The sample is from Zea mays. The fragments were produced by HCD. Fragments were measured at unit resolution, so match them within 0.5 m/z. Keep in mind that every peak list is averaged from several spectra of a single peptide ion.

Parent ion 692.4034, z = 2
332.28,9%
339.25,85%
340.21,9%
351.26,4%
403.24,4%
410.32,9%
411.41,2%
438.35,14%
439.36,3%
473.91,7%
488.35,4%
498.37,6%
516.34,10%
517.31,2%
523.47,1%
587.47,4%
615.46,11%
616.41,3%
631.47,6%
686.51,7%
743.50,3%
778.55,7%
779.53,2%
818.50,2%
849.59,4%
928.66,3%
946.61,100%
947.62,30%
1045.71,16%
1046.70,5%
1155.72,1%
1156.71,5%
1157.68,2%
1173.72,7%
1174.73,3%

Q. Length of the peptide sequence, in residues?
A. Length: 14 residues.

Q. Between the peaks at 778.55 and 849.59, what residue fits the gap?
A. With a residue mass of 71.04, alanine (A) matches the gap of 71.04.

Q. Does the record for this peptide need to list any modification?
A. No, there is none to report.

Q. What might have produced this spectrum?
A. PLQVPAFSLVAGGK
ID confidence: high, 99%

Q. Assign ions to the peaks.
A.
ion	m/z
y4	332.28
b3	339.25
a4	410.32
b4	438.35
b4 13C	439.36
y10++	473.91
y12++	587.47
y7	631.47
y8	778.55
y8 13C	779.53
y9	849.59
y10-H2O	928.66
y10	946.61
y10 13C	947.62
y11	1045.71
y11 13C	1046.70
y12-H2O	1155.72
y12-NH3	1156.71
y12-NH3 13C	1157.68
y12	1173.72
y12 13C	1174.73

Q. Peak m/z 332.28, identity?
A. That's y4 at m/z 332.28, in other words the last 4 residues (AGGK), charge 1+.